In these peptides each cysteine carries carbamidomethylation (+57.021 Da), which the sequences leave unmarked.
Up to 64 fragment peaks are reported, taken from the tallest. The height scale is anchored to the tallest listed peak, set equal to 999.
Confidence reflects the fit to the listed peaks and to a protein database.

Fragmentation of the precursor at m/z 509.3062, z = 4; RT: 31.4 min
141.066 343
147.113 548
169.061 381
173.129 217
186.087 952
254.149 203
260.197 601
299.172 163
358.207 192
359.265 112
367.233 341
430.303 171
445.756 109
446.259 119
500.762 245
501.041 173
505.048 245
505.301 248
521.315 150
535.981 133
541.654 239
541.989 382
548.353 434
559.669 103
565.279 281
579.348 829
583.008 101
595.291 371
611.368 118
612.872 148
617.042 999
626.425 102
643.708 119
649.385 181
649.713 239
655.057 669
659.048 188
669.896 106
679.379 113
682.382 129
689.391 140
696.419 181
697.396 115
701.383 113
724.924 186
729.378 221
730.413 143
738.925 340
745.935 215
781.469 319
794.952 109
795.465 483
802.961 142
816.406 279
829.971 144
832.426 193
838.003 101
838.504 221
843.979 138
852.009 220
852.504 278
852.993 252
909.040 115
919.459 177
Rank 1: ANLLRQNEGQRKPVAVLK, 99%
Elemental formula: C88H156N30O25
Mass error: +4.9 ppm
Matched intensity: 49%
Bonds covered: 12 of 17
Protein match: UAP56-interacting factor (FYTTD1, Q96QD9)
Protein's organism: Homo sapiens
Precursor neutral mass: 2033.196 Da
Residues whose order the peaks leave open: R5-Q6, G9-K12, P13-V14
Labelled peaks:
y1+: 147.113
b2-NH3+: 169.061
b2+: 186.087
y2+: 260.197
b3+: 299.172
y3+: 359.265
int. PVAV: 367.233
y4+: 430.303
precursor-NH3++++: 505.048
precursor-NH3++++ isotope: 505.301
y14+++: 541.654
y14+++ isotope: 541.989
y10++: 548.353
y15+++: 579.348
y11++: 612.872
y16+++: 617.042
y6+: 626.425
y17+++: 655.057
y12++: 669.896
b6+: 696.419
y13-H2O++: 724.924

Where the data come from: The sample under study is from Homo sapiens. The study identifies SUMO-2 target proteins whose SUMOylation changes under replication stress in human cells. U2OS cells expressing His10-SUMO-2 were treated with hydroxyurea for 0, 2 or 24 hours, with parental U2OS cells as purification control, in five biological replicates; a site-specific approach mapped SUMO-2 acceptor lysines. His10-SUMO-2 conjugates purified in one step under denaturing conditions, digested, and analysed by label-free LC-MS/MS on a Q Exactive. Experimental condition: strain: U2OS; treatment: hydroxyurea; time: 24 h; extract: His10-SUMO-2 conjugate purification (denaturing). The digesting enzyme was trypsin. The fragmentation method was HCD.